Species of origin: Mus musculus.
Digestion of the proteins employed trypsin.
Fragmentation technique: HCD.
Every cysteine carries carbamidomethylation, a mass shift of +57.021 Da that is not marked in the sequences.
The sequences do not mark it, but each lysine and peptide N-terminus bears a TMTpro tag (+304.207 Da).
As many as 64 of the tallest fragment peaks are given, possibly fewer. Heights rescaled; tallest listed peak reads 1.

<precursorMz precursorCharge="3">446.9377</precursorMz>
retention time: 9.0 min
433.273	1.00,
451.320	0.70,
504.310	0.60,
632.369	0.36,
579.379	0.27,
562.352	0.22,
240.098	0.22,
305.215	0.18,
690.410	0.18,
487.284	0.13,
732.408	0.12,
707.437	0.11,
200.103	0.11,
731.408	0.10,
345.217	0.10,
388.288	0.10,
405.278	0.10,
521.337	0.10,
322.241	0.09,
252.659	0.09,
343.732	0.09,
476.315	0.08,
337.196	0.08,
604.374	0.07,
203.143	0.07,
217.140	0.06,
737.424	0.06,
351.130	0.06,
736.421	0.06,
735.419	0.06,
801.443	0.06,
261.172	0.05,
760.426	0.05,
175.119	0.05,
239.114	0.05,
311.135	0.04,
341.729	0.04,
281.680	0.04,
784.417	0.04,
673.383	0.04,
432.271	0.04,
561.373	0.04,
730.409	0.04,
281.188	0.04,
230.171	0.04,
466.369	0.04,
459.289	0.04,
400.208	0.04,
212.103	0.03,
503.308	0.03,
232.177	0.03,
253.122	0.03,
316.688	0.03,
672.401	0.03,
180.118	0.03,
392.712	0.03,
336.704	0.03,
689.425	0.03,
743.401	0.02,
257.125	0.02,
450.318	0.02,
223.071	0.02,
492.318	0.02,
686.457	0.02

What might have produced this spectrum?
QAQQAGK
Chance of being right: 0.99

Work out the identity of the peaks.
451.32 = y1, 579.38 = y3, 707.44 = y4, 433.27 = b1, 504.31 = b2, 632.37 = b3, 760.43 = b4, 562.35 = y3-NH3, 281.68 = y3-NH3++, 689.43 = y4-H2O, 690.41 = y4-NH3, 487.28 = b2-NH3, 743.40 = b4-NH3, 405.28 = a1, 476.32 = a2, 604.37 = a3, 200.10 = internal-AQ, 257.13 = internal-QQ, 305.22 = intact tag

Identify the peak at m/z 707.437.
You are looking at y4 at m/z 707.437, which corresponds to the last 4 residues (QAGK), charge 1+.

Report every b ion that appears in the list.
b1, b2, b3 and b4.